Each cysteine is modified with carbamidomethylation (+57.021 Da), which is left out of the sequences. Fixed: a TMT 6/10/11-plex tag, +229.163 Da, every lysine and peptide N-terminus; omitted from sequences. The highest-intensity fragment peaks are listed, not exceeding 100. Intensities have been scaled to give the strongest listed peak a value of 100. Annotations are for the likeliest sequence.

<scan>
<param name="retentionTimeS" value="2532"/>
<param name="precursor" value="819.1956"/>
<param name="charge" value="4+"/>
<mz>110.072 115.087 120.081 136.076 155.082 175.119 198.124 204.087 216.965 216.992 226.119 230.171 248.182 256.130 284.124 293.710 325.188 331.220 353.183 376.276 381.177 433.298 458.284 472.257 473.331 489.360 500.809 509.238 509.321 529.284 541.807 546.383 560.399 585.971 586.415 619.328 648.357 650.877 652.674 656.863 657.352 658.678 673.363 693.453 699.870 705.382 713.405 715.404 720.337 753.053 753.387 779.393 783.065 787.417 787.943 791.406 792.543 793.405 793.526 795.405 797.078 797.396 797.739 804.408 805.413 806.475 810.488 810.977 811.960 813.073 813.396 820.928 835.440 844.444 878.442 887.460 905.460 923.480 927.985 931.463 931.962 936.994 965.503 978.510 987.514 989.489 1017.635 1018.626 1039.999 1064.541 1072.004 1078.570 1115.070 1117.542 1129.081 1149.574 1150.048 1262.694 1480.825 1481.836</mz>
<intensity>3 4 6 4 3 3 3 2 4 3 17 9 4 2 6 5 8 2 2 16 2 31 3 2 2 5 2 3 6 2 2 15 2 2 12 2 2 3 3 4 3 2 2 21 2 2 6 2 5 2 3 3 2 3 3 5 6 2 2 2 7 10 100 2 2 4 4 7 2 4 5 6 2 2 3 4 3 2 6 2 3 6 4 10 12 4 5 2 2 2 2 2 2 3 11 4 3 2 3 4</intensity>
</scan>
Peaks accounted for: {"376.276": "y(1)", "433.298": "y(2)", "546.383": "y(3)", "693.453": "y(4)", "1017.635": "y(7)", "509.321": "y(7)^2+", "650.877": "y(10)^2+", "656.863": "b(7)^2+", "713.405": "b(8)^2+", "793.405": "b(9)^2+", "529.284": "b(9)^3+", "887.460": "b(11)^2+", "936.994": "b(12)^2+", "987.514": "b(13)^2+", "658.678": "b(13)^3+", "1064.541": "b(15)^2+", "1129.081": "b(16)^2+", "753.053": "b(16)^3+", "500.809": "y(7)-NH3^2+", "1149.574": "y(19)-H2O^2+", "648.357": "b(7)-NH3^2+", "835.440": "b(10)-NH3^2+", "878.442": "b(11)-H2O^2+", "927.985": "b(12)-H2O^2+", "978.510": "b(13)-H2O^2+", "331.220": "a(1)", "256.130": "internal TPG", "284.124": "internal PGE", "325.188": "internal PQV", "381.177": "internal PGEP", "472.257": "internal PQVF", "509.238": "internal PGEPQ", "110.072": "imm H", "120.081": "imm F", "230.171": "tag ion", "753.387": "b(16)^3+ isotope"}
Putative peptide: EKIEGCHICTSVTPGEPQVFLGK
Confidence: confident, 99%
Calculated mass: 3272.7506 Da; Cleavages seen: 12 of 22; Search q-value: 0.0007; Measured neutral mass: 3272.753 Da

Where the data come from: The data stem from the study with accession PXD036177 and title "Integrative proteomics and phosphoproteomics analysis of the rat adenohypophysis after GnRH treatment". Sample origin: Rattus norvegicus. Sample details: material: adenohypophysis; multiplexed conditions: negative control and GnRH (gonadorelin) treated. Peptides were generated by digestion with trypsin. The peptide ions were fragmented by HCD; the mass spectrometer was Q Exactive HF.